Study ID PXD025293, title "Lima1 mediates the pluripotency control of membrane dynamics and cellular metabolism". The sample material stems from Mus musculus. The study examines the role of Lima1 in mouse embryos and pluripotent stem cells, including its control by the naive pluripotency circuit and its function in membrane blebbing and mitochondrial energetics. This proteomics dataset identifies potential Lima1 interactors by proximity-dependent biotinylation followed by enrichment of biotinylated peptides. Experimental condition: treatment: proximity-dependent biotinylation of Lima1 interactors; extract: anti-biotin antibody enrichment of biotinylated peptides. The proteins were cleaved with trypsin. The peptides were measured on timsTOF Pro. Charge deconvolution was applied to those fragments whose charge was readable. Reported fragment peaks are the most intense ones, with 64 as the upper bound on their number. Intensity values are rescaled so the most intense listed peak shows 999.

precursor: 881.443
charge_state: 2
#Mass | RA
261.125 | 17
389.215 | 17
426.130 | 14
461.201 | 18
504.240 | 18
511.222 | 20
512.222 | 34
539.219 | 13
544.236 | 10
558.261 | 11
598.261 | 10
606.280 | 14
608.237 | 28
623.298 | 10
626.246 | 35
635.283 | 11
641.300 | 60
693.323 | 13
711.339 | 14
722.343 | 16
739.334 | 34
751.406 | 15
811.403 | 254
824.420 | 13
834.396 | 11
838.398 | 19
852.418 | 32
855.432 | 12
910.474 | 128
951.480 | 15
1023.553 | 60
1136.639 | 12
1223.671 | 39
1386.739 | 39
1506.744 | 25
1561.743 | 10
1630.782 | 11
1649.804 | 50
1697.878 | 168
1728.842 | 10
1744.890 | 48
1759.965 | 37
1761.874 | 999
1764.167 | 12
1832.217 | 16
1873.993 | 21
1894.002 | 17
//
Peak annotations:
y3 +VDR	389.215
y4 +D	504.240
y5 +H	641.300
y7 +GI	811.403
y8 +V	910.474
y9 +L	1023.553
y10 +L	1136.639
y11 +S	1223.671
y12 +Y	1386.739
b2 +IM[Oxidation]	261.125
b4 +DY	539.219
b5 +S	626.246
b6 +L	739.334
b7 +L	852.418
b8 +V	951.480
y5-H2O	623.298
y14-H2O	1630.782
b5-H2O	608.237
b7-H2O	834.396
a4	511.222
a6	711.339
a7	824.420
precursor	1761.874
M[Oxidation]DY internal	426.130
Shortlist:
#1 IM[Oxidation]DYSLLVGIHDVDR | 0.99
PTMs: oxidation on M2
Chemical formula: C77H124N20O25S
Matched intensity: 76%
Bonds covered: 10 of 14
Organism: Mus musculus
Precursor neutral mass: 1760.871 Da
Order not fixed by the main ion series: I1-M2, G9-I10, V13-R15